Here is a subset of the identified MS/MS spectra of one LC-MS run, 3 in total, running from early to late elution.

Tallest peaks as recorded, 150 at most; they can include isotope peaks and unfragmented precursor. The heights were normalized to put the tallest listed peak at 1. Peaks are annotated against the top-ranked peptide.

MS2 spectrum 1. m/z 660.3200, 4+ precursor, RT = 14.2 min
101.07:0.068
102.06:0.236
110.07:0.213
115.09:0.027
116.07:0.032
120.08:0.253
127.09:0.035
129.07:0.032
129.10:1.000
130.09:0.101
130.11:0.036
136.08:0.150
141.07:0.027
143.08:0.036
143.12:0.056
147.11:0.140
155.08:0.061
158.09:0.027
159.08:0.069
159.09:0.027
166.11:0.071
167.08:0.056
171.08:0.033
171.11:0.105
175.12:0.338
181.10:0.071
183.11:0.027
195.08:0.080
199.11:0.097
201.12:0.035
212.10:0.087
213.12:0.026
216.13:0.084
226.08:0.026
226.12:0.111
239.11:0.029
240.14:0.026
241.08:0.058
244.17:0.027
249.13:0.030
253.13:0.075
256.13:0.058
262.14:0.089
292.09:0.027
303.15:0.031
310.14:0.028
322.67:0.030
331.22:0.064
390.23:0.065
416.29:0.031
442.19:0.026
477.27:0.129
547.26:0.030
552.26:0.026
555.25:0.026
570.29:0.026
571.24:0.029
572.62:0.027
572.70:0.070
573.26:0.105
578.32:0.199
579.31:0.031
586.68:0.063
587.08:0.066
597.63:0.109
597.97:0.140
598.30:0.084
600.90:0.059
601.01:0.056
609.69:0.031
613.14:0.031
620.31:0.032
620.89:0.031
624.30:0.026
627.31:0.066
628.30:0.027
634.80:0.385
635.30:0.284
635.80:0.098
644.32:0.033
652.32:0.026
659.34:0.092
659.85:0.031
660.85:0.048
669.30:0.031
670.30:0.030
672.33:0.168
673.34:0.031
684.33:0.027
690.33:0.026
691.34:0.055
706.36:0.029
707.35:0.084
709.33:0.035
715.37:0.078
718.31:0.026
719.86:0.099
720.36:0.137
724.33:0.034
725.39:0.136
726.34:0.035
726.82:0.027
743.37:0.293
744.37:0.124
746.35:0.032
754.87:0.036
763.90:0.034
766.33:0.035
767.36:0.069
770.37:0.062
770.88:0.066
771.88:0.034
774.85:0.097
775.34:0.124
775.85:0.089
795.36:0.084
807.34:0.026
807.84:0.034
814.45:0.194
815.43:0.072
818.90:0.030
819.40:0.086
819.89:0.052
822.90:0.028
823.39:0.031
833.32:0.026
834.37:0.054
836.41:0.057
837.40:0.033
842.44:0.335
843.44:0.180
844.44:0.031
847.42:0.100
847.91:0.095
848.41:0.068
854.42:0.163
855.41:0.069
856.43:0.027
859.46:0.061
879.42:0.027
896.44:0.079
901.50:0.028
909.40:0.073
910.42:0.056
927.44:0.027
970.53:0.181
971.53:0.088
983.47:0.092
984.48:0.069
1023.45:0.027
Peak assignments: [(102.06, "immonium E"), (120.08, "immonium F"), (129.10, "y1-H2O"), (130.09, "y1-NH3"), (130.11, "y1-H2O isotope"), (147.11, "y1"), (159.08, "a2"), (262.14, "y2"), (390.23, "y3"), (442.19, "internal-PTEN"), (477.27, "y4"), (555.25, "b5-H2O"), (573.26, "b5"), (578.32, "y5"), (672.33, "b6"), (673.34, "b6 isotope"), (706.36, "b13^2+"), (725.39, "y6"), (726.34, "b7-NH3"), (726.82, "y12-NH3^2+"), (743.37, "b7"), (744.37, "b7 isotope"), (754.87, "b14-NH3^2+"), (818.90, "b15-H2O^2+"), (819.40, "b15-NH3^2+"), (834.37, "y14^2+"), (836.41, "y7-H2O"), (842.44, "b8"), (843.44, "b8 isotope"), (844.44, "b8 2nd isotope"), (854.42, "y7"), (970.53, "b9"), (971.53, "b9 isotope"), (983.47, "y8"), (984.48, "y8 isotope")]
Best candidate: ADRETVAVKPTENNEEEFTSKDK as its M+1 isotope - probable or ADRETVAVKPTENN[Deamidated]EEEFTSKDK - unlikely
Mods: none
Formula: C110H177N31O44
Bonds covered: 14 of 22
Neutral mass: 2637.251 Da (M+1 peak)
Stretches of unproven order: A1-T5, P10-N13, N14-E15

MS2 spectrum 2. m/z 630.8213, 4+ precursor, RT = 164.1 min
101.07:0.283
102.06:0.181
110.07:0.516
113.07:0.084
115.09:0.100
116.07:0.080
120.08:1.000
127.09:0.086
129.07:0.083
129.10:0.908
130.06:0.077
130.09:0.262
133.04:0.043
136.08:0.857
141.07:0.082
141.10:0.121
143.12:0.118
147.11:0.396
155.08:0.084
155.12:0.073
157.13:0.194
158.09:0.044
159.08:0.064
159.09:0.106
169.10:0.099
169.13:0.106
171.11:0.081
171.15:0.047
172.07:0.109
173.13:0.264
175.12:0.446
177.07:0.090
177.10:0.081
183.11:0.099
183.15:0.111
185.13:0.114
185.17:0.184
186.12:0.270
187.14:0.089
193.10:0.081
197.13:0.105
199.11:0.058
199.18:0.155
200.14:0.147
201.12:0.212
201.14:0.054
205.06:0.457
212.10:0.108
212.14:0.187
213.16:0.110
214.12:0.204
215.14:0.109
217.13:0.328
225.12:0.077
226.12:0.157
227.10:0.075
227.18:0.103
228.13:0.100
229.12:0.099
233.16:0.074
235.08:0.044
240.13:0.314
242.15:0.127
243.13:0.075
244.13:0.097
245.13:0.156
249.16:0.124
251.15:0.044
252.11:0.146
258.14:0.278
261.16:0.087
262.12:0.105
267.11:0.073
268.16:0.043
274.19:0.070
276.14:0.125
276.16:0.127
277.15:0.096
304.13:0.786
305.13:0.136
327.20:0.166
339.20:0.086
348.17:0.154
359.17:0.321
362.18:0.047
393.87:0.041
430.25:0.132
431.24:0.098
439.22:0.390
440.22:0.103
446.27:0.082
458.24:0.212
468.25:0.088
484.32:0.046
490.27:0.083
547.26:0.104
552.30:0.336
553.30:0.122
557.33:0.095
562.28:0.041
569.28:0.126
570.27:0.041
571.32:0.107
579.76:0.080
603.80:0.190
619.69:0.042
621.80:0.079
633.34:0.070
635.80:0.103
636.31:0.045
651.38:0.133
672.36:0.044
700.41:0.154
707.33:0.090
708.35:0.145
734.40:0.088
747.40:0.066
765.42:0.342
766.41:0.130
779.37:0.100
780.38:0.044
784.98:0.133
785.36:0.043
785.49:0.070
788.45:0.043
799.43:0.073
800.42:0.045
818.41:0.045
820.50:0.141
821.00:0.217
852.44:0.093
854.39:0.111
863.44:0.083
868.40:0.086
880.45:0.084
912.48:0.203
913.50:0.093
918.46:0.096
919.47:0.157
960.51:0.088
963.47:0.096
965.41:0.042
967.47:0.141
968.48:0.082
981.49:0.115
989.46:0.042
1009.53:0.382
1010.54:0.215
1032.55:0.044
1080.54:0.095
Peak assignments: [(101.07, "immonium Q"), (102.06, "immonium E"), (110.07, "immonium H"), (120.08, "immonium F"), (129.10, "y1-H2O"), (130.09, "y1-NH3"), (133.04, "immonium C(cam)"), (136.08, "immonium Y"), (141.07, "b2-CH4SO"), (147.11, "y1"), (177.07, "a2"), (205.06, "b2"), (240.13, "b3-CH4SO"), (258.14, "y2-H2O"), (276.14, "a3"), (276.16, "y2"), (304.13, "b3"), (305.13, "b3 isotope"), (327.20, "internal-NVL"), (339.20, "b4-CH4SO"), (359.17, "internal-PFN"), (439.22, "y3"), (440.22, "y3 isotope"), (458.24, "internal-PFNV"), (468.25, "b5-CH4SO"), (490.27, "internal-NVLY"), (552.30, "y4"), (553.30, "y4 isotope"), (571.32, "internal-PFNVL"), (635.80, "b11^2+"), (747.40, "y6-H2O"), (765.42, "y6"), (912.48, "y7"), (1009.53, "y8"), (1010.54, "y8 isotope")]
Best candidate: M[Oxidation]GVVEC[Carbamidomethyl]AKHELLQPFNVLYEK - confident
Mods: oxidation on M1 and carbamidomethylation on C6
Formula: C113H178N28O33S2
Precursor mass error: +0.3 ppm
Bonds covered: 10 of 20
Neutral mass: 2519.256 Da
Stretches of unproven order: M1-G2, V4-L11, L12-Q13, N16-V17

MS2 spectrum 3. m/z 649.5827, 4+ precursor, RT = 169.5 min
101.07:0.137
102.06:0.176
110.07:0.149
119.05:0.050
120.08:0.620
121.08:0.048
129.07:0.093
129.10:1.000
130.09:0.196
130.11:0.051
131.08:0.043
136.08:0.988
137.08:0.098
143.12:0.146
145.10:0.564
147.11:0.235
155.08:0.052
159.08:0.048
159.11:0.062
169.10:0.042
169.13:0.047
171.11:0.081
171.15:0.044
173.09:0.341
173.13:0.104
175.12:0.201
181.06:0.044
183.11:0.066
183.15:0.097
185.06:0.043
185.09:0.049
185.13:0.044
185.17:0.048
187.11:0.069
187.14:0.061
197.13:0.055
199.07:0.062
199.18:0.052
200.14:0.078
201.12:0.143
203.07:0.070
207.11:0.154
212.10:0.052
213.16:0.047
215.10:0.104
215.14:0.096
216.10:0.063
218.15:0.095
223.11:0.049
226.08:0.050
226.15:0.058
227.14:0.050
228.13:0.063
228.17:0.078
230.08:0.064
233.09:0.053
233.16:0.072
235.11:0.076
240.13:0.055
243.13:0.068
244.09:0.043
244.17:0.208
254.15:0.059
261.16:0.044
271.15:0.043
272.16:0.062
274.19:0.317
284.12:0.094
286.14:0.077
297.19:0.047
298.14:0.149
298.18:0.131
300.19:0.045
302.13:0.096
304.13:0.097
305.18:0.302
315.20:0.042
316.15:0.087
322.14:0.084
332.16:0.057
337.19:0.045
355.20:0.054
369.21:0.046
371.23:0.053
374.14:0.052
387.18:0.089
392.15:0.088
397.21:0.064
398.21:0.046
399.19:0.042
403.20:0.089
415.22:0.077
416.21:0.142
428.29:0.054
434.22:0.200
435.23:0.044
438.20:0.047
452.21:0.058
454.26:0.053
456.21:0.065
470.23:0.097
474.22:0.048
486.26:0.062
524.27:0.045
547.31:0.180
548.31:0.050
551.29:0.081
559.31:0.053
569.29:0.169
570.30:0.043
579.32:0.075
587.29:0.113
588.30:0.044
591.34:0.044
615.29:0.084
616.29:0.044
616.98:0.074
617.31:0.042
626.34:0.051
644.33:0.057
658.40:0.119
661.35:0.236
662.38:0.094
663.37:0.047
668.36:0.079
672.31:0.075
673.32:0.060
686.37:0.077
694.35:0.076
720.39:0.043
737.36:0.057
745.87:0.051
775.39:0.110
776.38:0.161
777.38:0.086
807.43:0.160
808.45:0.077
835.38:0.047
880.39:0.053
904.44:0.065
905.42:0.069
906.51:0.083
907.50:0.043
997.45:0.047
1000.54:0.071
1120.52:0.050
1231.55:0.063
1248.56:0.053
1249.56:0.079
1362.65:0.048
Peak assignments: [(102.06, "immonium E"), (129.10, "y1-H2O"), (130.09, "y1-NH3"), (130.11, "y1-H2O isotope"), (136.08, "immonium Y"), (137.08, "immonium Y isotope"), (145.10, "a2"), (147.11, "y1"), (155.08, "b2-H2O"), (173.09, "b2"), (200.14, "y2-H2O"), (201.12, "y2-NH3"), (218.15, "y2"), (244.17, "a3"), (254.15, "b3-H2O"), (272.16, "b3"), (284.12, "internal-VDS-H2O"), (286.14, "internal-AVD"), (297.19, "internal-SVK-H2O"), (298.14, "internal-DSL-H2O"), (300.19, "internal-SLV"), (302.13, "internal-VDS"), (304.13, "internal-AYS-H2O"), (305.18, "y3"), (315.20, "internal-SVK"), (316.15, "internal-DSL"), (322.14, "internal-AYS"), (371.23, "internal-KIE"), (387.18, "b4"), (415.22, "internal-VDSL"), (416.21, "y4-H2O"), (428.29, "internal-SVKI"), (434.22, "y4"), (435.23, "y4 isotope"), (456.21, "b5-H2O"), (474.22, "b5"), (547.31, "y5"), (548.31, "y5 isotope"), (569.29, "b6-H2O"), (570.30, "b6-H2O isotope"), (644.33, "y6-NH3"), (661.35, "y6"), (668.36, "b7-H2O"), (686.37, "b7"), (775.39, "y7"), (904.44, "y8"), (1231.55, "y11-NH3"), (1248.56, "y11"), (1249.56, "y11 isotope")]
Best candidate: TAVDSLVAYSVKIETNENNLESAK - confident
Mods: none
Formula: C111H183N29O42
Precursor mass error: -2.3 ppm
Bonds covered: 14 of 23
Neutral mass: 2594.302 Da
Stretches of unproven order: T1-A2, L6-V7, A8-I13, E14-N16

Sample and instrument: The material is from Homo sapiens. Experimental condition: material: fibroblast cells; treatment: interleukin 1-beta; extract: nuclear protein fraction; method: data-dependent LC-MS/MS, Q Exactive, label-free. Protein cleavage by trypsin. Ions fragmented via HCD.